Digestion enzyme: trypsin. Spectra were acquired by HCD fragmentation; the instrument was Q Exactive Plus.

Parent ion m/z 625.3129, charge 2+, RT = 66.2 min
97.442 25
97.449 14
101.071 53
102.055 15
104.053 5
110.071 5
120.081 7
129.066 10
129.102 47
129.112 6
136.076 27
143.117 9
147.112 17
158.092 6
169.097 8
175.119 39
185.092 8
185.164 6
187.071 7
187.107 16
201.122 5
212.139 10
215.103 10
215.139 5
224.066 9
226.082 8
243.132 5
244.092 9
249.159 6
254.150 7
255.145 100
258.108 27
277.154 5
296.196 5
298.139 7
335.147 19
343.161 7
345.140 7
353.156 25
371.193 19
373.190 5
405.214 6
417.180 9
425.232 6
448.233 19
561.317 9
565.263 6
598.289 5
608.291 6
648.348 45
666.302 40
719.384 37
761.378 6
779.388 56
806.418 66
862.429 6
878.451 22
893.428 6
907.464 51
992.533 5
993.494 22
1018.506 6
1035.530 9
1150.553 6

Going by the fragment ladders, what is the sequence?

Taking the precursor at m/z 625.3129 with its charge of 2+, we get a neutral mass of 1248.611 Da.

y series (read from the C-terminus; start 19.018, water plus a proton):
y1 175.119: +156.101 = R
y2 335.147: +160.028 = C(+57.02)
y3 448.233: +113.086 = L/I
y4 561.317: +113.084 = L/I
y5 648.348: +87.031 = S
y6 719.384: +71.036 = A
y7 806.418: +87.034 = S
y8 907.464: +101.046 = T
y9 1035.530: +128.066 = Q
y10 1150.553: +115.023 = D
What is left from the last y ion to MH+: 99.07 = V

b series, reading in from the N-terminus, initial value a proton (1.007):
b2 215.103: +214.096 = perhaps D + V (order unknown)
b3 343.161: +128.058 = Q

The sequence assigned to this spectrum is VDQTSASILC(cam)R, and its computed mass is 1248.613 Da. The ladders do not distinguish L from I.

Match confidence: confident
Ion assignments: 175.119 y1 | 335.147 y2 | 448.233 y3 | 561.317 y4 | 648.348 y5 | 719.384 y6 | 806.418 y7 | 907.464 y8 | 1035.530 y9 | 1150.553 y10 | 215.103 b2 | 343.161 b3 | 158.092 y1-NH3 | 1018.506 y9-NH3 | 187.107 a2 | 345.140 internal DQT | 101.071 imm(Q) | 129.112 imm(R)